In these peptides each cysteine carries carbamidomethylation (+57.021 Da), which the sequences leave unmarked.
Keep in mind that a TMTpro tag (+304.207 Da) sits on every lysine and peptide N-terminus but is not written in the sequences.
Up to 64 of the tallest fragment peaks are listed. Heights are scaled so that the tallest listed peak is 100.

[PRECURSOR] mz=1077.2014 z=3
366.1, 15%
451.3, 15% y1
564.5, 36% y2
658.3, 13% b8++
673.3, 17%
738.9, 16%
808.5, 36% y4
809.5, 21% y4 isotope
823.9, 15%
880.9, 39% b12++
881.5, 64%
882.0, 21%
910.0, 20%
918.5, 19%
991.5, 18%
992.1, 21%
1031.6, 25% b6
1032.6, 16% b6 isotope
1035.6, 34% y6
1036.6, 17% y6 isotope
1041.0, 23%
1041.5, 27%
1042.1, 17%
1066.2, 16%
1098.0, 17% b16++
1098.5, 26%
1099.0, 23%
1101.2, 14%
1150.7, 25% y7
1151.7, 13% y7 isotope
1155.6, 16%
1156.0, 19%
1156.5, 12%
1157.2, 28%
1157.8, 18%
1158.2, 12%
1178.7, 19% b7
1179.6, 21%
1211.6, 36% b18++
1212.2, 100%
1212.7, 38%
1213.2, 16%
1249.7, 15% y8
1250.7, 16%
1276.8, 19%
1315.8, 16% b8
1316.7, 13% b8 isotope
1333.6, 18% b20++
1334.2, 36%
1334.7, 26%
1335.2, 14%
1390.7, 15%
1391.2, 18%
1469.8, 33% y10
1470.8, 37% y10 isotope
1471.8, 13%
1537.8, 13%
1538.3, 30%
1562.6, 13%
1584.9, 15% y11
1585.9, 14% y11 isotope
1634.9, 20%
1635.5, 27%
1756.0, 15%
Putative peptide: SFSYIEFHCGIDGYVDNIEDLK
Posterior probability: 98%
Modified residues: only the fixed ones
Calculated monoisotopic mass: 3228.5935 Da
Precursor error: -3.4 ppm
Matched intensity: 36%
Cleavages seen: 11 of 21
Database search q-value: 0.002
Order taken from the database: S1-E6, C9-I11, G13-Y14, N17-I18, E19-D20

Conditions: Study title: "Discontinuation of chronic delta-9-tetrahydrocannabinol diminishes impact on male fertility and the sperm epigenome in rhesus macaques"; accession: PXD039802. The sample is from Macaca mulatta. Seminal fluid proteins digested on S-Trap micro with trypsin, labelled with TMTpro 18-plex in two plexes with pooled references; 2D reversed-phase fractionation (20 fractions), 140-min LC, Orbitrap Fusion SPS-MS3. Conditions of this sample: run type: fraction series; material: seminal fluid; mixed conditions: pre-THC, moderate THC, heavy THC and post-discontinuation samples plus pooled reference. Peptides were produced with trypsin as the protease. MS/MS acquired on Orbitrap Fusion. The fragment scans are low resolution (about ±0.5 m/z).